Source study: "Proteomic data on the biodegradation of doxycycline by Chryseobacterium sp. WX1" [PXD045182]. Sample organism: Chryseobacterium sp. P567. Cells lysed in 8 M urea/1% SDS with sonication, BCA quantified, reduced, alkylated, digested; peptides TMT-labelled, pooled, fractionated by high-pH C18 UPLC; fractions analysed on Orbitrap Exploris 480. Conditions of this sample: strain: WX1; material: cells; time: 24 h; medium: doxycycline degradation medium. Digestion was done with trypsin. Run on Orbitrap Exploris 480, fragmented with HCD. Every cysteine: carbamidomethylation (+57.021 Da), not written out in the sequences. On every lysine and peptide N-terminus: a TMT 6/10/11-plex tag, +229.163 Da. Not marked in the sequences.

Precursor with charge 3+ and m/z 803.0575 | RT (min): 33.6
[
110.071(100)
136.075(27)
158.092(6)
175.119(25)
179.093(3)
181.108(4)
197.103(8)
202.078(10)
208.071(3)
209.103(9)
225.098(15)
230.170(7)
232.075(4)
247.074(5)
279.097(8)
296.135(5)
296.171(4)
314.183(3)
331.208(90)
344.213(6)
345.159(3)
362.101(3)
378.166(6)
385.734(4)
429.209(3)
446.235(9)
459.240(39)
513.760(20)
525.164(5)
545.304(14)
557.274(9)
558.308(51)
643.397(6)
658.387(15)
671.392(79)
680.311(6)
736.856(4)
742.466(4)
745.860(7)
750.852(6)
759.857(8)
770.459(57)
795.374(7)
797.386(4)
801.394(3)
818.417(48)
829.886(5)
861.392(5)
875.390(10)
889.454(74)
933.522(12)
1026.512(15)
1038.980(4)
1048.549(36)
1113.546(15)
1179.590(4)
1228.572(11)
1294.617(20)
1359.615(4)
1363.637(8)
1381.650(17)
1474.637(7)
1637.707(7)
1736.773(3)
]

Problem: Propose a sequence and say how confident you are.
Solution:
1) NDVIVYDMDSHACIVDGVR, probability 99%

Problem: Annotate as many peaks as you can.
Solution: 110.071 Imm-H | 136.075 Imm-Y | 158.092 y1-17 | 175.119 y1 | 181.108 HA-28 internal | 197.103 SH-28 internal | 209.103 HA internal | 225.098 SH internal | 230.170 whole tag | 232.075 AC internal | 247.074 DM internal | 279.097 YD internal | 296.135 SHA internal | 314.183 y3-17 | 331.208 y3 | 344.213 b1 | 345.159 ACI internal | 362.101 DMD internal | 378.166 VYD internal | 429.209 y4-17 | 446.235 y4 | 459.240 b2 | 513.760 y9^2 | 525.164 YDMD internal | 545.304 y5 | 557.274 y10^2 | 558.308 b3 | 643.397 a4 | 658.387 y6 | 671.392 b4 | 680.311 y12^2 | 742.466 a5 | 750.852 b11-18^2 | 759.857 b11^2 | 770.459 b5 | 795.374 b12^2 | 797.386 precursor-17^3 | 801.394 y7-17 | 818.417 y7 | 875.390 b13^2 | 889.454 y8 | 933.522 b6 | 1026.512 y9 | 1038.980 b16^2 | 1048.549 b7 | 1113.546 y10 | 1179.590 b8 | 1228.572 y11 | 1294.617 b9 | 1359.615 y12 | 1363.637 b10-18 | 1381.650 b10 | 1474.637 y13 | 1637.707 y14 | 1736.773 y15

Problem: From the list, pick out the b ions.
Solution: b1, b2, b3, b4, b5, b6, b7, b8, b9, b10, b11, b12, b13 and b16.

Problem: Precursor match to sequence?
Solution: Theoretical m/z = 803.0576, thus error = -0.2 ppm.

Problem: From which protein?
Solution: Pyridoxal phosphate-dependent aminotransferase family protein (EG352_03960, A0AAD0YU77, Chryseobacterium indologenes), residues 129 to 147; it is shared, with other genes numbering 1.

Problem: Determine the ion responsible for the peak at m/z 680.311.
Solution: Peak m/z 680.311 -> y12^2: the last 12 residues (MDSHACIVDGVR), charge 2+.